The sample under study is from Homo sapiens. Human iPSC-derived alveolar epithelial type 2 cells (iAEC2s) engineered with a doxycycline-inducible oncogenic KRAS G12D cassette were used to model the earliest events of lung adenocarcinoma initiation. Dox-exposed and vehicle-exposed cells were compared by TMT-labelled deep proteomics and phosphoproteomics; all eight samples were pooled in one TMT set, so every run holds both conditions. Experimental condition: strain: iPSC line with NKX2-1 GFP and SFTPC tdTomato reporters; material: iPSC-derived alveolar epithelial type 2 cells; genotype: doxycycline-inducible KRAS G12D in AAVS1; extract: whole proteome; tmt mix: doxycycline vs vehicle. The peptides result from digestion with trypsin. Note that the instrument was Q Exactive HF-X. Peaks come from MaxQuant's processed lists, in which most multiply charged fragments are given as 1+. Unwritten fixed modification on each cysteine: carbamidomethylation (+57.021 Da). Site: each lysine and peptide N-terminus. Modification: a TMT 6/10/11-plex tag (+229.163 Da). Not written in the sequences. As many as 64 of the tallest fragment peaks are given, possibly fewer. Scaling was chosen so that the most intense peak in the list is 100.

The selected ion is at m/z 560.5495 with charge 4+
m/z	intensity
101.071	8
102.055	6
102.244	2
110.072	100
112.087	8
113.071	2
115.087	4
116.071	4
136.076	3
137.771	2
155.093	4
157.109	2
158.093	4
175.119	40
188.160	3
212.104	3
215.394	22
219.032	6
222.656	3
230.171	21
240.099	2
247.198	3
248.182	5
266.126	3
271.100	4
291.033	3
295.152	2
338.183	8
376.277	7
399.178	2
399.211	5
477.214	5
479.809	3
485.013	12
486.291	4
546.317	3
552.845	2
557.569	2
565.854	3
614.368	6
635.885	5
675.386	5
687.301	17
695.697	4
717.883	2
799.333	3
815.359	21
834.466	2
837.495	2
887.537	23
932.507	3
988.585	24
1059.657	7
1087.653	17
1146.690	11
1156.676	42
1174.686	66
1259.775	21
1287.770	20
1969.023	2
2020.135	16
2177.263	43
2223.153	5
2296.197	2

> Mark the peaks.
175.119 → y1
399.211 → y3
687.301 → y5
815.359 → y6
887.537 → b4
988.585 → b5
1087.653 → b6
1174.686 → b7
1287.770 → b8
157.109 → y1-H2O
158.093 → y1-NH3
295.152 → y2-NH3
399.178 → y6-H2O^2
1156.676 → b7-H2O
1059.657 → a6
1146.690 → a7
1259.775 → a8
266.126 → HQ internal
338.183 → SLH internal
101.071 → imm. Q
110.072 → imm. H
112.087 → imm. R-NH3
230.171 → whole tag

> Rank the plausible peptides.
GQKDTVSLHQQCSHR 0.99

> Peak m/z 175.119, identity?
Assignment for m/z 175.119: y1, i.e. the last residue (R), charge 1+.

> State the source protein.
Ankyrin repeat and KH domain-containing protein 1 (ANKHD1, Q8IWZ3), residues 862 to 876.

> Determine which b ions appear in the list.
b4, b5, b6, b7 and b8.

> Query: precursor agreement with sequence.
The mass error is -0.2 ppm, as the calculated m/z is 560.5496.